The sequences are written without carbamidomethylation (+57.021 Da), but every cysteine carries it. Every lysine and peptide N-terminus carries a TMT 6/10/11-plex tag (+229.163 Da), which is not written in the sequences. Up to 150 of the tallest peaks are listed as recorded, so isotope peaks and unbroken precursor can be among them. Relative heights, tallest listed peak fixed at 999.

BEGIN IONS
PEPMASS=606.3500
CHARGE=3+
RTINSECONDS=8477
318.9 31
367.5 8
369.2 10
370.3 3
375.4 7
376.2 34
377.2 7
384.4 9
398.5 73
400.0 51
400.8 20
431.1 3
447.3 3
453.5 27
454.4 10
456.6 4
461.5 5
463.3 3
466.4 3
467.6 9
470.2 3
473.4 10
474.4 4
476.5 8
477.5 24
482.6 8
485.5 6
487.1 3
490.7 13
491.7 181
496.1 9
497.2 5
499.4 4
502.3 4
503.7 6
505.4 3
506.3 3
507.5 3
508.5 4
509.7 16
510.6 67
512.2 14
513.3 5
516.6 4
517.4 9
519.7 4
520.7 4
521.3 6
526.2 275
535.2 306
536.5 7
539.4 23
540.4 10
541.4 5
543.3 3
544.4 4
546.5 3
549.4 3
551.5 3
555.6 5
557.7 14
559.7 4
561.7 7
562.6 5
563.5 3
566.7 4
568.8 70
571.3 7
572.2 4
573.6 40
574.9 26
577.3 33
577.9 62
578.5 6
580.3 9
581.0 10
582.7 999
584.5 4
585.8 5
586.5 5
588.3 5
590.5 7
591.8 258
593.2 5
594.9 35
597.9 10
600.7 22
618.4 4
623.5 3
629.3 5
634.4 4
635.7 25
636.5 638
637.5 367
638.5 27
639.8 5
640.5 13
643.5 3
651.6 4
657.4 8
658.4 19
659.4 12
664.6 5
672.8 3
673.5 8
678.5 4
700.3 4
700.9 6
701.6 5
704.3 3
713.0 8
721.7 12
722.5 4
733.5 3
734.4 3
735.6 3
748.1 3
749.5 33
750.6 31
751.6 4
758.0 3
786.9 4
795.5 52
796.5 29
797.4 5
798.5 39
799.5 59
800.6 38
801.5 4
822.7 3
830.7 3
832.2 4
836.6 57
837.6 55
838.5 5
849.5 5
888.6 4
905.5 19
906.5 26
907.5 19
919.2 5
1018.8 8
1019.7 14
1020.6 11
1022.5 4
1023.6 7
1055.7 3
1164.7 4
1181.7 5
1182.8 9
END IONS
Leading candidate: VLTDHWSIPYK
Probability correct: 99%
Intensity explained: 38%; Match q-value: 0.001; Protein match: Ubiquitin carboxyl-terminal hydrolase 24 (USP24, Q9UPU5); Measured neutral mass: 1816.028 Da
Explained peaks: 318.9: y_3²⁺ | 376.2: y_1 | 377.2: y_1+i | 398.5: b_5²⁺ | 526.2: b_7-H2O²⁺ | 535.2: b_7²⁺ | 539.4: y_2 | 540.4: y_2+i | 591.8: b_8²⁺ | 636.5: y_3 | 749.5: y_4 | 795.5: b_5 | 796.5: b_5+i | 836.6: y_5

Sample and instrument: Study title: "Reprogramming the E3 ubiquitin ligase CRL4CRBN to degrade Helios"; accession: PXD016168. This one is from Homo sapiens. Conditions of this sample: run type: fraction series; strain: Jurkat; material: cells; health: T-cell acute lymphoblastic leukemia cell line; time: 4 hours; tmt channels: vehicle (DMSO) x3, ALV1 1 µM, ALV2 1 µM; fraction: 24. The peptides result from digestion with trypsin. The mass spectrometer used was Orbitrap Fusion Lumos, with CID as the fragmentation method. Expect fragment mass errors of up to 0.5 m/z.